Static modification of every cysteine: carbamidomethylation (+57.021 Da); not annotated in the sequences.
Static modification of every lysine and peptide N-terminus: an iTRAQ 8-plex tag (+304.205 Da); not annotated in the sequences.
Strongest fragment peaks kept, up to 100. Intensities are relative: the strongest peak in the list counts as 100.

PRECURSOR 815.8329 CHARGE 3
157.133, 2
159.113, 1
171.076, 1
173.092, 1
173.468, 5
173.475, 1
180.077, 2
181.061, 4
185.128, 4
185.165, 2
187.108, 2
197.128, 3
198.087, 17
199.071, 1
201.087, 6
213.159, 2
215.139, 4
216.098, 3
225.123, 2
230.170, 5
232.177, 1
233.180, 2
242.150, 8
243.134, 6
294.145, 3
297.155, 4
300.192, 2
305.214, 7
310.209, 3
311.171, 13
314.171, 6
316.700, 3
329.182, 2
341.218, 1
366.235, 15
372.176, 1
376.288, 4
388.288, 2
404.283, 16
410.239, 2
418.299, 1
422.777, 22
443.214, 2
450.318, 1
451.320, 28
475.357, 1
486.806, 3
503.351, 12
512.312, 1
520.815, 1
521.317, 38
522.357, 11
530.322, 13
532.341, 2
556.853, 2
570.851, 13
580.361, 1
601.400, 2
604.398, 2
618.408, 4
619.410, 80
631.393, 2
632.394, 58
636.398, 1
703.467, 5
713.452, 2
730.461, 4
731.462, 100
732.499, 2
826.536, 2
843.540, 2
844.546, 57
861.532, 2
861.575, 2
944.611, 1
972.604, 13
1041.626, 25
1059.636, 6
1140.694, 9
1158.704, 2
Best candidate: VVEVLQSVIAELEIPAK
Confidence in the match: 0.99
PTMs: only the fixed ones
Elemental formula: C98[13C]14H193N25[15N]2O32
Theoretical neutral mass: 2444.4715 Da
Precursor mass error: +2.2 ppm
Cleavages seen: 13 of 16
Protein match: Eukaryotic translation initiation factor 3 subunit C (NIP1, P32497)
Location: 752-768
Labelled peaks: 451.320: y1 +K, 522.357: y2 +A, 619.410: y3 +P, 310.209: y3++, 732.499: y4 +I, 861.532: y5 +E, 404.283: b1 +V, 503.351: b2 +V, 632.394: b3 +E, 731.462: b4 +V, 844.546: b5 +L, 972.604: b6 +Q, 1059.636: b7 +S, 1158.704: b8 +V, 601.400: y3-H2O, 713.452: b4-H2O, 826.536: b5-H2O, 1041.626: b7-H2O, 1140.694: b8-H2O, 376.288: a1, 475.357: a2, 604.398: a3, 703.467: a4, 944.611: a6, 157.133: int IA-CO, 159.113: int SV-CO, 173.092: int AE-CO, 185.128: int IA, 185.165: int VL-CO, 187.108: int SV, 198.087: int QS-H2O, 201.087: int AE, 213.159: int VL, 215.139: int EL-CO, 216.098: int QS, 225.123: int EL-H2O, 242.150: int LQ, 243.134: int EL, 300.192: int SVI, 311.171: int LQS-H2O, 314.171: int IAE, 329.182: int LQS, 341.218: int VLQ, 372.176: int ELE, 443.214: int AELE, 305.214: tag ion

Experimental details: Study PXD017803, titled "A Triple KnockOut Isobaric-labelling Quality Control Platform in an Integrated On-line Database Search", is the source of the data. The sample is from Saccharomyces cerevisiae. enzyme=trypsin. Fragment ions were generated by HCD.